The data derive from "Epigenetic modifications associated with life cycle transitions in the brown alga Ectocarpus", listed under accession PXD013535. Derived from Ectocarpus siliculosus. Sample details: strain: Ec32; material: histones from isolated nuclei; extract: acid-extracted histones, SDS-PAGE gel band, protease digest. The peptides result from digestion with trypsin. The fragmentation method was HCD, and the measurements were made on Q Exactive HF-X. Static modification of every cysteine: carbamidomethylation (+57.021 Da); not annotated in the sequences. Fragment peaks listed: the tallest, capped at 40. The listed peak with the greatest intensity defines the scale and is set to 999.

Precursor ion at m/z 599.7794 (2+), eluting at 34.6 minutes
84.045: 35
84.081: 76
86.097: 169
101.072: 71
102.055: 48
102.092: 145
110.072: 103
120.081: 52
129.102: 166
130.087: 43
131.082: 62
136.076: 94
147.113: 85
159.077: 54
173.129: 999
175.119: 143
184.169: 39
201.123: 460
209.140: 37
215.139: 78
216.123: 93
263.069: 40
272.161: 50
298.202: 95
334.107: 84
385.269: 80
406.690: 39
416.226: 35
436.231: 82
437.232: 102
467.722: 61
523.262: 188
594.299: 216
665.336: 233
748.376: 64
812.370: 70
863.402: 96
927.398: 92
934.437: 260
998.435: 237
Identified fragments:
175.119  y1
436.231  y4
523.262  y5
594.299  y6
665.336  y7
812.370  y8
406.690  y8^2
927.398  y9
998.435  y10
201.123  b2
272.161  b3
748.376  y8-CH4SO
863.402  y9-CH4SO
934.437  y10-CH4SO
173.129  a2
131.082  int AS-CO
159.077  int AS
263.069  int DM[+15.9949]
334.107  int ADM[+15.9949]
120.081  Imm-F
Proposed sequence: TVADM[+15.9949]AASGGFR
Assignment confidence: very strong, 99%
Modified residues: oxidation on M5
Calculated mass: 1197.5448 Da
Precursor error: -0.5 ppm
Bonds covered: 8 of 11
Order taken from the database: T1-V2, G9-F11